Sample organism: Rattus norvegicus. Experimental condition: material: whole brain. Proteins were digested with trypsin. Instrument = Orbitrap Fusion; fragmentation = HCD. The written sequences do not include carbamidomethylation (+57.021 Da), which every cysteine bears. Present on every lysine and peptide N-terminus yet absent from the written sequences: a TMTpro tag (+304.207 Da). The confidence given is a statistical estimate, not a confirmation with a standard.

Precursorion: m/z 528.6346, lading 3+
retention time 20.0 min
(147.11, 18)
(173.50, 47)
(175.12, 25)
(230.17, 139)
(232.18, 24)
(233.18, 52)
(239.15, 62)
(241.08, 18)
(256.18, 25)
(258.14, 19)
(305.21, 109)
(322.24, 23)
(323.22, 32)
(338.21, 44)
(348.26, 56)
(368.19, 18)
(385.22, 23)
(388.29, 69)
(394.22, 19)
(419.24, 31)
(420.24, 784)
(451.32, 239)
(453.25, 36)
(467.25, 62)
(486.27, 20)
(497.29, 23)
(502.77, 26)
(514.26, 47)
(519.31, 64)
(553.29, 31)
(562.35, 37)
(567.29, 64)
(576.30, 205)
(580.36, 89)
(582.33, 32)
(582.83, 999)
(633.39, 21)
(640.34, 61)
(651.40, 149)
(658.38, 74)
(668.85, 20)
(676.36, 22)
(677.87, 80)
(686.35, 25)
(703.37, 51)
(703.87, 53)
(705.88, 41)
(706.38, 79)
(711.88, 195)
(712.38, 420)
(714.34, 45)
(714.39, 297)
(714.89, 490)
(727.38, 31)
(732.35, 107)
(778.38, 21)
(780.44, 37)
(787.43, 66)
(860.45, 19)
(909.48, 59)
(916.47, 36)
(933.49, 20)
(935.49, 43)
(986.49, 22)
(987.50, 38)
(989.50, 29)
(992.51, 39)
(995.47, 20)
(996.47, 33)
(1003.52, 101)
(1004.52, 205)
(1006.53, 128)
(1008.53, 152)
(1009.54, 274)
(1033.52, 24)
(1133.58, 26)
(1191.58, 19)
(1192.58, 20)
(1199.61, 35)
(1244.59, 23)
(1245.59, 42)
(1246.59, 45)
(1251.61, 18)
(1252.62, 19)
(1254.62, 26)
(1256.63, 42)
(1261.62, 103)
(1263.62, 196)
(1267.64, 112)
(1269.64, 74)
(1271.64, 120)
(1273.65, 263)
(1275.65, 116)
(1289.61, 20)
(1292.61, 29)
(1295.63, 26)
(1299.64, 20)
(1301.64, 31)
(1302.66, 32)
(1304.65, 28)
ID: DVREEAEK, confident
Modified residues: only the fixed ones | Calculated monoisotopic mass: 1582.8812 Da | Precursor mass error: +0.5 ppm | Explained intensity: 36% | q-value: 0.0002 | Measured neutral mass: 1582.882 Da | Residues whose order the peaks leave open: none
Ions assigned: 305.21 whole tag, 338.21 b3++, 385.22 VRE internal, 394.22 b4-NH3++, 420.24 b1+, 451.32 y1+, 467.25 b5++, 502.77 b6++, 514.26 VREE internal, 519.31 b2+, 562.35 y2-H2O+, 567.29 b7++, 580.36 y2+, 582.83 y7++, 633.39 y3-H2O+, 651.40 y3+, 658.38 b3-NH3+, 780.44 y4+, 787.43 b4-NH3+, 909.48 y5+, 916.47 b5-NH3+, 933.49 b5+, 987.50 b6-NH3+, 1133.58 b7+